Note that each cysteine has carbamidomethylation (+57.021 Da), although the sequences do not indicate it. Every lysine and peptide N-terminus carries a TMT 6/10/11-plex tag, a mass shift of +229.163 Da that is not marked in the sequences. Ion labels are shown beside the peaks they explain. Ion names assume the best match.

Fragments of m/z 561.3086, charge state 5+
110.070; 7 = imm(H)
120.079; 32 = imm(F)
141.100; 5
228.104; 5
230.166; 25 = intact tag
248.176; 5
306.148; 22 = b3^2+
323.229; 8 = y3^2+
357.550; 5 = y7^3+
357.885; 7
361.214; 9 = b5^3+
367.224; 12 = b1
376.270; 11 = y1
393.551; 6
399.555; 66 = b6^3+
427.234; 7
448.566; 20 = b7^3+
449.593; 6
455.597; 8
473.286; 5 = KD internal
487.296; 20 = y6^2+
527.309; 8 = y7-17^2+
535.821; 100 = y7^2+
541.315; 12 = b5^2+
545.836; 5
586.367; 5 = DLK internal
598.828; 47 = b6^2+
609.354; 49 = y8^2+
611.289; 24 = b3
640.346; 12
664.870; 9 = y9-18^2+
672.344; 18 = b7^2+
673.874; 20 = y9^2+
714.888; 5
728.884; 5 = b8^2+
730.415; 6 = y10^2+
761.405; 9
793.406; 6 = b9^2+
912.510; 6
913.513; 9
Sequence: HEDLKDM(ox)LEFPAQELRK
Estimated confidence: 99%
PTMs: oxidation on M7; Elemental formula: C116[13C]12H207N28[15N]3O36S; Theoretical neutral mass: 2801.5354 Da; Matched intensity: 85%; Bonds covered: 11 of 16; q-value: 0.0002; Order not shown by the fragments: E2-D3, L4-K5, A12-E14, L15-R16

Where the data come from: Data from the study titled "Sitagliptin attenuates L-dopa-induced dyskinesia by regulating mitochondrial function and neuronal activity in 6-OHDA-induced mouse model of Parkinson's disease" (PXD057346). The sample analysed here came from Mus musculus. Experimental condition: run type: fraction series; material: striatum; mixed conditions: vehicle + L-dopa and sitagliptin + L-dopa; fraction: fraction 05. Digestion of the proteins employed trypsin. Spectra were recorded on Orbitrap Exploris 240 using HCD fragmentation.